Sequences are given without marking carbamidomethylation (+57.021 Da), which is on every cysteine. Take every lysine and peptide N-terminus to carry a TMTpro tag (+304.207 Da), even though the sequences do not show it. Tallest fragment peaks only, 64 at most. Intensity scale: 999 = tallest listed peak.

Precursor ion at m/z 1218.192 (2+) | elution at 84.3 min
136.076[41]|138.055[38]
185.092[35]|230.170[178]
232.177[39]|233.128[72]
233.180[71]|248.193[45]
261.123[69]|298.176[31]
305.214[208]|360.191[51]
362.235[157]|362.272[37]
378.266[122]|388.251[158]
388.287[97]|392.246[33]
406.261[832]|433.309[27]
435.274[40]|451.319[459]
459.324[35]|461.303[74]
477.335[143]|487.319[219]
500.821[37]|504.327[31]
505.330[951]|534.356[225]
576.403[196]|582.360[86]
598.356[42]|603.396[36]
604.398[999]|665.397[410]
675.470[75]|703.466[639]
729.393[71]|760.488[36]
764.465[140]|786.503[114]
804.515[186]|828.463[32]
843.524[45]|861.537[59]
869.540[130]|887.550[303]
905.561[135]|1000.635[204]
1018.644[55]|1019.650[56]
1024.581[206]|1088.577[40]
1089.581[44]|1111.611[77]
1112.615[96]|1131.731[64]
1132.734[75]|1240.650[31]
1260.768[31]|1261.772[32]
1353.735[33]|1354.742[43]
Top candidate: TVVVTTILESPYVM[Oxidation]MK [60%] or TVVVTTILESPYVMM[Oxidation]K [40%]
Protein's organism: Rattus norvegicus
Assignments (first sequence): 136.076 -> Imm-Y, 185.092 -> internal-SP, 233.128 -> internal-PY-CO, 261.123 -> internal-PY, 305.214 -> cleaved tag, 360.191 -> internal-PYV, 378.266 -> a1, 406.261 -> b1, 433.309 -> y1-H2O, 451.319 -> y1, 477.335 -> a2, 487.319 -> b2-H2O, 505.330 -> b2, 576.403 -> a3, 582.360 -> y2, 604.398 -> b3, 665.397 -> y3-CH4SO, 675.470 -> a4, 703.466 -> b4, 729.393 -> y3, 764.465 -> y4-CH4SO, 786.503 -> b5-H2O, 804.515 -> b5, 828.463 -> y4, 887.550 -> b6-H2O, 905.561 -> b6, 1000.635 -> b7-H2O, 1018.644 -> b7, 1019.650 -> b7+i, 1024.581 -> y6-CH4SO, 1088.577 -> y6, 1089.581 -> y6+i, 1111.611 -> y7-CH4SO, 1112.615 -> y7-CH4SO+i, 1131.731 -> b8, 1132.734 -> b8+i, 1240.650 -> y8-CH4SO, 1260.768 -> b9, 1261.772 -> b9+i, 1353.735 -> y9-CH4SO, 1354.742 -> y9-CH4SO+i

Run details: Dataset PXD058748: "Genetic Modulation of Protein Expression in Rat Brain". The sample was taken from Rattus norvegicus. Conditions of this sample: material: whole brain. Enzyme used for proteolysis: trypsin. The instrument in this experiment was Orbitrap Fusion; ions were fragmented by HCD.